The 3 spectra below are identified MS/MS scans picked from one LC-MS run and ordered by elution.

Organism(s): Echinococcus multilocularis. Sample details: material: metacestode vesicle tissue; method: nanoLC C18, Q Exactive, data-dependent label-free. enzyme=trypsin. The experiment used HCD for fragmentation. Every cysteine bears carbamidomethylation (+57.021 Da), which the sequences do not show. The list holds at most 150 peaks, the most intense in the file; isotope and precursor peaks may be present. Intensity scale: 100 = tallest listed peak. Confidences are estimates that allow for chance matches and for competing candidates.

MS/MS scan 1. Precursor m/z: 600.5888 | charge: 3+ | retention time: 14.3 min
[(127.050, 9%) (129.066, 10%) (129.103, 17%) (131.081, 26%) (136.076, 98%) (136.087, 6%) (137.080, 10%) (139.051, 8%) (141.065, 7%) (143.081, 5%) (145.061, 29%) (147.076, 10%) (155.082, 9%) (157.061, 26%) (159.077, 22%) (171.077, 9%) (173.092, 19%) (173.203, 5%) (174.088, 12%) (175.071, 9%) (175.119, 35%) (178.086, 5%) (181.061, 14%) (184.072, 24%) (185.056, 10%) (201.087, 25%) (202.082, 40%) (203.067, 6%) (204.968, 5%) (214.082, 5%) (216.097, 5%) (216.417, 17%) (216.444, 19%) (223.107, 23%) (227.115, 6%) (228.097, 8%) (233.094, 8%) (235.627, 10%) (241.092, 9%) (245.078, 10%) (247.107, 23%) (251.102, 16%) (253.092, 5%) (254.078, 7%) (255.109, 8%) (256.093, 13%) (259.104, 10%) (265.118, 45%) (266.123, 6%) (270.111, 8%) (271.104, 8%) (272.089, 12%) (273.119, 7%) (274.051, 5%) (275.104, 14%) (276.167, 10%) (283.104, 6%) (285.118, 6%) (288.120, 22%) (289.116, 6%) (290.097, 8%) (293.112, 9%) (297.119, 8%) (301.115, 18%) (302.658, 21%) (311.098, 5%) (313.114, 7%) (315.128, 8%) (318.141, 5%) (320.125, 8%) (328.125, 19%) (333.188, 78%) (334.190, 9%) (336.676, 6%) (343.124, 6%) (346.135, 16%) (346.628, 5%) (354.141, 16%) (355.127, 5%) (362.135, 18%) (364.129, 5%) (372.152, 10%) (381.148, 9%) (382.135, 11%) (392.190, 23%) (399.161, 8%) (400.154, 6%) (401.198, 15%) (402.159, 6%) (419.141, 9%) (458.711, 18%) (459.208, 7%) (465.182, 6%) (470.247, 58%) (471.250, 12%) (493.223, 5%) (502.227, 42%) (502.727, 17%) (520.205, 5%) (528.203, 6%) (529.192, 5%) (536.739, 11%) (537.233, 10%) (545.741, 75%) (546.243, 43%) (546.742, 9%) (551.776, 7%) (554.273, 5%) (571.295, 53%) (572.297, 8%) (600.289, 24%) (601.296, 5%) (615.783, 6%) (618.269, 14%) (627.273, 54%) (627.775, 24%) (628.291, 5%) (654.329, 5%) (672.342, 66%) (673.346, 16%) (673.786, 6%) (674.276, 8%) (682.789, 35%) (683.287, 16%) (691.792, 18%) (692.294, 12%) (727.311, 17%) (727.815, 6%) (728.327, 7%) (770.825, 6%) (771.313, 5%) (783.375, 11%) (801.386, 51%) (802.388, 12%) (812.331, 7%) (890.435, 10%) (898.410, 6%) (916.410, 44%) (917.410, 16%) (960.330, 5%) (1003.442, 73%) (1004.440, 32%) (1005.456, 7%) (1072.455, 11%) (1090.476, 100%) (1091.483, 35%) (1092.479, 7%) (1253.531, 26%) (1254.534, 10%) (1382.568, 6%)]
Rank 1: GSNSAEYSSDETTHGTR via the M+1 peak - very high, 99%
Matched peaks:
m/z 175.119: y1
m/z 276.167: y2
m/z 333.188: y3
m/z 470.247: y4
m/z 235.627: y4++
m/z 571.295: y5
m/z 672.342: y6
m/z 336.676: y6++
m/z 801.386: y7
m/z 401.198: y7++
m/z 916.410: y8
m/z 458.711: y8++
m/z 1003.442: y9
m/z 502.227: y9++
m/z 1090.476: y10
m/z 545.741: y10++
m/z 1253.531: y11
m/z 627.273: y11++
m/z 1382.568: y12
m/z 691.792: y12++
m/z 727.311: y13++
m/z 770.825: y14++
m/z 145.061: b2
m/z 259.104: b3
m/z 346.135: b4
m/z 227.115: y4-NH3++
m/z 554.273: y5-NH3
m/z 654.329: y6-H2O
m/z 783.375: y7-H2O
m/z 392.190: y7-H2O++
m/z 898.410: y8-H2O
m/z 493.223: y9-H2O++
m/z 1072.455: y10-H2O
m/z 536.739: y10-H2O++
m/z 537.233: y10-NH3++
m/z 618.269: y11-H2O++
m/z 682.789: y12-H2O++
m/z 127.050: b2-H2O
m/z 241.092: b3-H2O
m/z 328.125: b4-H2O
m/z 399.161: b5-H2O
m/z 528.203: b6-H2O
m/z 529.192: b6-NH3
m/z 318.141: a4
m/z 131.081: SA-CO internal
m/z 141.065: SA-H2O internal
m/z 147.076: SS-CO internal
m/z 157.061: SS-H2O internal
m/z 159.077: SA internal
m/z 173.092: AE-CO internal
m/z 174.088: SN-CO internal
m/z 175.071: SS internal
m/z 184.072: SN-H2O internal
m/z 185.056: SD-H2O internal
m/z 201.087: AE internal
m/z 202.082: SN internal
m/z 203.067: SD internal
m/z 223.107: YS-CO internal
m/z 233.094: YS-H2O internal
m/z 245.078: DE internal
m/z 251.102: YS internal
m/z 255.109: NSA-H2O internal
m/z 265.118: EY-CO internal
m/z 270.111: SAE-H2O internal
m/z 271.104: SNS-H2O internal
m/z 272.089: SSD-H2O internal
m/z 273.119: NSA internal
m/z 275.104: EY-H2O internal
m/z 288.120: SAE internal
m/z 289.116: SNS internal
m/z 290.097: SSD internal
m/z 293.112: EY internal
m/z 402.159: NSAE internal
m/z 419.141: SSDE internal
m/z 136.076: Y immonium
m/z 137.080: Y immonium isotope
m/z 266.123: EY-CO internal isotope
m/z 334.190: y3 isotope
m/z 459.208: y8++ isotope
m/z 471.250: y4 isotope
m/z 502.727: y9++ isotope
m/z 546.243: y10++ isotope
m/z 546.742: y10++ 2nd isotope
m/z 572.297: y5 isotope
m/z 627.775: y11++ isotope
m/z 673.346: y6 isotope
m/z 683.287: y12-H2O++ isotope
m/z 692.294: y12++ isotope
m/z 727.815: y13++ isotope
m/z 802.388: y7 isotope
m/z 917.410: y8 isotope
m/z 1004.440: y9 isotope
m/z 1091.483: y10 isotope
m/z 1092.479: y10 2nd isotope
m/z 1254.534: y11 isotope

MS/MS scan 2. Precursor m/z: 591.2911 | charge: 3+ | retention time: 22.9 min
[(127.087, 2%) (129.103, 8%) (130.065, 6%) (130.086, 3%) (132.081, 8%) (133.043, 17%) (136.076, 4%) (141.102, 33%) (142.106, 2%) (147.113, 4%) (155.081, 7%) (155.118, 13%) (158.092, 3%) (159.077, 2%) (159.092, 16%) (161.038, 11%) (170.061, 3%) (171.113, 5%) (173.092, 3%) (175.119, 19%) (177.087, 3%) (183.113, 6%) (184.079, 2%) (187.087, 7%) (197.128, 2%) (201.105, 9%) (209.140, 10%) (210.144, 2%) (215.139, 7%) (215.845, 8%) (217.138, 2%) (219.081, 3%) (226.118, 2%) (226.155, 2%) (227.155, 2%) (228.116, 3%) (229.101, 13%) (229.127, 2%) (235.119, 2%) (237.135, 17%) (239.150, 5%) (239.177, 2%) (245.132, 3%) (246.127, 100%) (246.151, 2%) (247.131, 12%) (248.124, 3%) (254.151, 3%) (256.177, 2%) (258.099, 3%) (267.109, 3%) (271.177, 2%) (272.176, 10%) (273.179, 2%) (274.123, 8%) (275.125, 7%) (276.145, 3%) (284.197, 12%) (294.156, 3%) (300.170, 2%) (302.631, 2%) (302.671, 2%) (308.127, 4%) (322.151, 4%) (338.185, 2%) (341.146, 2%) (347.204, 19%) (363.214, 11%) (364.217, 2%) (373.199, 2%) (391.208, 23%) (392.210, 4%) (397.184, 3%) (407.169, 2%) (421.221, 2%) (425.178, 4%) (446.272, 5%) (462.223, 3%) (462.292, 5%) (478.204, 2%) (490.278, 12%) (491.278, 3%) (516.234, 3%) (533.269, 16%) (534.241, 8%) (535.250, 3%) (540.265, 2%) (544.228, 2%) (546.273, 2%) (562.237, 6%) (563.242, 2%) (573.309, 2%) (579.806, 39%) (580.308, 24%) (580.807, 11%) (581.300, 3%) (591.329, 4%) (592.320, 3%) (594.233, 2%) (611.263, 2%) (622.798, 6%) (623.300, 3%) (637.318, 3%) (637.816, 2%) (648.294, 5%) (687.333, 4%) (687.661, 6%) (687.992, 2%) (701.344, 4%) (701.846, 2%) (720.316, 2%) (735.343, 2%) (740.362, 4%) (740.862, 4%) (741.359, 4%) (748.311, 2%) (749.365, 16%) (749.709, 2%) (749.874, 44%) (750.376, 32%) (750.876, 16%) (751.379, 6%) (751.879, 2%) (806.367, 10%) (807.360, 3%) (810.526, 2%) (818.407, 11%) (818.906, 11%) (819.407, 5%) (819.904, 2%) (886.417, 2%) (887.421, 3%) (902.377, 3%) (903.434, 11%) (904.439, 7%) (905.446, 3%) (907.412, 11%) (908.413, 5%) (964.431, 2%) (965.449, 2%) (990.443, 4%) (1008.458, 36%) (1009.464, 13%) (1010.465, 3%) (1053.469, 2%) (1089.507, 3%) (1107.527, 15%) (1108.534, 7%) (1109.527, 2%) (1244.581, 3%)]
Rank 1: CLPGVHVTTGTDADTAR via the M+1 peak - high, 90%
Matched peaks:
m/z 175.119: y1
m/z 347.204: y3
m/z 533.269: y5
m/z 648.294: y6
m/z 806.367: y8
m/z 907.412: y9
m/z 1008.458: y10
m/z 1107.527: y11
m/z 1244.581: y12
m/z 622.798: y12++
m/z 749.365: y15++
m/z 274.123: b2
m/z 158.092: y1-NH3
m/z 229.127: y2-NH3
m/z 990.443: y10-H2O
m/z 1089.507: y11-H2O
m/z 740.362: y15-H2O++
m/z 740.862: y15-NH3++
m/z 373.199: b7-H2O++
m/z 133.043: a1
m/z 246.127: a2
m/z 254.151: PGV internal
m/z 294.156: GVH internal
m/z 338.185: HVT internal
m/z 391.208: PGVH internal
m/z 490.278: PGVHV internal
m/z 591.329: PGVHVT internal
m/z 247.131: a2 isotope
m/z 392.210: PGVH internal isotope
m/z 491.278: PGVHV internal isotope
m/z 623.300: y12++ isotope
m/z 741.359: y15-NH3++ isotope
m/z 749.874: y15++ isotope
m/z 750.376: y15++ 2nd isotope
m/z 750.876: y15++ 3rd isotope
m/z 908.413: y9 isotope
m/z 1009.464: y10 isotope
m/z 1010.465: y10 2nd isotope
m/z 1108.534: y11 isotope
m/z 1109.527: y11 2nd isotope

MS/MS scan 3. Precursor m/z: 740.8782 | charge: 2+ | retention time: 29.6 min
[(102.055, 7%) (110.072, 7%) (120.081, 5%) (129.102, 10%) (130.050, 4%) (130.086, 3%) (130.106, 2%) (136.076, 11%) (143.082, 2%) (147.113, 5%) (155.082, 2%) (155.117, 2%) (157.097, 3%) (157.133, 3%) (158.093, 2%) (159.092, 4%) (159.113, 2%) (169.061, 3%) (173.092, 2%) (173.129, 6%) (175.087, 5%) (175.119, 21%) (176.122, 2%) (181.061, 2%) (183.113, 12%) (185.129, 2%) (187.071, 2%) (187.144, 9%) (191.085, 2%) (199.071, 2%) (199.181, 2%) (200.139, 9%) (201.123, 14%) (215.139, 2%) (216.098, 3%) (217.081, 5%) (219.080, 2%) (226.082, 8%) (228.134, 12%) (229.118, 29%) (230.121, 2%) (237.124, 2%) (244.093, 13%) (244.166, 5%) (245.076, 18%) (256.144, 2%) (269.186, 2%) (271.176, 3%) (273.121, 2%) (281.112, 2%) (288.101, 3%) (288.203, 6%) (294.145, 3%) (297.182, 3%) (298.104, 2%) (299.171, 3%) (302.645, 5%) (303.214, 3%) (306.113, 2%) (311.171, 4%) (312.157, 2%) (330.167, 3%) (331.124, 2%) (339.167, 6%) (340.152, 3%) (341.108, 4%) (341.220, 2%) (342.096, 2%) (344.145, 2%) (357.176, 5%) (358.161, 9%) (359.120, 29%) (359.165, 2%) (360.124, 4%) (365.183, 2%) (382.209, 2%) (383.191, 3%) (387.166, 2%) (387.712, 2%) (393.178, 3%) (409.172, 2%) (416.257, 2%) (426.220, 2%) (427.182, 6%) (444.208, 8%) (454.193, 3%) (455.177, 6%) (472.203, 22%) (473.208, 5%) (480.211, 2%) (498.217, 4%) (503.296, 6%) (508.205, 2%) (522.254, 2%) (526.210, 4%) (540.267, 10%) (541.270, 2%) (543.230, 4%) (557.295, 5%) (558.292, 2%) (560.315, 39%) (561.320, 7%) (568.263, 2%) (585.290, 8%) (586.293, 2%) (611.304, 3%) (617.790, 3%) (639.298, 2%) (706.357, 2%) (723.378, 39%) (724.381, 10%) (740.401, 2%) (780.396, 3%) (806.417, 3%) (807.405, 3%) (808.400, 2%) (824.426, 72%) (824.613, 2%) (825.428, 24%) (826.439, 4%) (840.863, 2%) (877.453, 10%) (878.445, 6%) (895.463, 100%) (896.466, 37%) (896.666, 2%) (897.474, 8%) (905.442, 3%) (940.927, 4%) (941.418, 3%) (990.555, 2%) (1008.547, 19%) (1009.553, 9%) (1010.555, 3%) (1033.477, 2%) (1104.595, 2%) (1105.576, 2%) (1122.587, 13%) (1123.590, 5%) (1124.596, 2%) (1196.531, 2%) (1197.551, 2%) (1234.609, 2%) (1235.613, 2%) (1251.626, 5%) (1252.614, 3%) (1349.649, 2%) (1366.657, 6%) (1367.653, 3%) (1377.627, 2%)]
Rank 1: IDENLATYGSQLR via the M+1 peak - very high, 99%
Matched peaks:
m/z 175.119: y1
m/z 288.203: y2
m/z 416.257: y3
m/z 503.296: y4
m/z 560.315: y5
m/z 723.378: y6
m/z 824.426: y7
m/z 895.463: y8
m/z 1008.547: y9
m/z 1122.587: y10
m/z 1251.626: y11
m/z 1366.657: y12
m/z 229.118: b2
m/z 358.161: b3
m/z 472.203: b4
m/z 585.290: b5
m/z 158.093: y1-NH3
m/z 271.176: y2-NH3
m/z 706.357: y6-NH3
m/z 806.417: y7-H2O
m/z 807.405: y7-NH3
m/z 877.453: y8-H2O
m/z 1234.609: y11-NH3
m/z 340.152: b3-H2O
m/z 454.193: b4-H2O
m/z 455.177: b4-NH3
m/z 568.263: b5-NH3
m/z 639.298: b6-NH3
m/z 201.123: a2
m/z 330.167: a3
m/z 444.208: a4
m/z 557.295: a5
m/z 155.082: AT-H2O internal
m/z 157.133: LA-CO internal
m/z 173.092: AT internal
m/z 185.129: LA internal
m/z 200.139: NL-CO internal
m/z 216.098: SQ internal
m/z 217.081: DE-CO internal
m/z 226.082: EN-H2O internal
m/z 228.134: NL internal
m/z 244.093: EN internal
m/z 245.076: DE internal
m/z 273.121: GSQ internal
m/z 299.171: NLA internal
m/z 339.167: ENL-H2O internal
m/z 341.108: DEN-H2O internal
m/z 357.176: ENL internal
m/z 359.120: DEN internal
m/z 393.178: ATYG internal
m/z 409.172: TYGS internal
m/z 102.055: E immonium
m/z 136.076: Y immonium
m/z 176.122: y1 isotope
m/z 230.121: b2 isotope
m/z 359.165: b3 isotope
m/z 360.124: DEN internal isotope
m/z 473.208: b4 isotope
m/z 561.320: y5 isotope
m/z 586.293: b5 isotope
m/z 724.381: y6 isotope
m/z 825.428: y7 isotope
m/z 826.439: y7 2nd isotope
m/z 896.466: y8 isotope
m/z 897.474: y8 2nd isotope
m/z 1009.553: y9 isotope
m/z 1010.555: y9 2nd isotope
m/z 1123.590: y10 isotope
m/z 1124.596: y10 2nd isotope
m/z 1235.613: y11-NH3 isotope
m/z 1367.653: y12 isotope